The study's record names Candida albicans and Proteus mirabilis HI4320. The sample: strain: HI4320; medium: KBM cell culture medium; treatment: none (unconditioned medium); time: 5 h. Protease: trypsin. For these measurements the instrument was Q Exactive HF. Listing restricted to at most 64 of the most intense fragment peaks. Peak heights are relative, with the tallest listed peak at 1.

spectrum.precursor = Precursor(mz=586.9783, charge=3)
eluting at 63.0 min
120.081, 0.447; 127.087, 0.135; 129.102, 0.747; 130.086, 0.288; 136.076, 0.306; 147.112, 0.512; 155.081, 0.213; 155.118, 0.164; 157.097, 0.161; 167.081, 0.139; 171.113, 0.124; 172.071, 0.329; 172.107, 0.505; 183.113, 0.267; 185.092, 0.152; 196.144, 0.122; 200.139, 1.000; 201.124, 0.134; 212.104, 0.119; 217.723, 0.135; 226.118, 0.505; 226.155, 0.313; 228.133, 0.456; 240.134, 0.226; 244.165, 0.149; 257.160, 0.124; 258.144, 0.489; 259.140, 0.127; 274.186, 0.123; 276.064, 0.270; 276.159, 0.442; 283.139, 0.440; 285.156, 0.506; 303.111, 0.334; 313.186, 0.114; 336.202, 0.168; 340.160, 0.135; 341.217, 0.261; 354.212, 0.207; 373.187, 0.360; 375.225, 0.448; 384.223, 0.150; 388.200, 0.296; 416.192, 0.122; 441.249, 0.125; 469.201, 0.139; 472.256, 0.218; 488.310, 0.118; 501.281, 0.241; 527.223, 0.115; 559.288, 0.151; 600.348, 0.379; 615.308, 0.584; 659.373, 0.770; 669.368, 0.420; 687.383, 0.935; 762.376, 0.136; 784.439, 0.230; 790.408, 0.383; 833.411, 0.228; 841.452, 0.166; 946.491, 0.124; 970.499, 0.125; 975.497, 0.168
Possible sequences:
#1 KPQFVSPGQMGNIVEK 0.99
Source protein: 2-dehydro-3-deoxyphosphooctonate aldolase (kdsA, B4EVS0); Position in protein: 139-154; Neutral mass: 1757.913 Da; Stretches of unproven order: K1-P2, G11-N12
Labelled peaks:
  120.081 F immonium
  129.102 y1-H2O+
  130.086 y1-NH3+
  147.112 y1+
  226.155 b2+
  258.144 y2-H2O+
  276.159 y2+
  283.139 internal PGQ
  285.156 internal GNI
  303.111 internal MGN
  336.202 b3-H2O+
  354.212 b3+
  373.187 internal PQF
  375.225 y3+
  384.223 internal GNIV
  472.256 internal PQFV
  488.310 y4+
  501.281 b4+
  559.288 internal PQFVS
  600.348 b5+
  659.373 y6+
  669.368 b6-H2O+
  687.383 b6+
  784.439 b7+
  790.408 y7+
  841.452 b8+
  975.497 y9+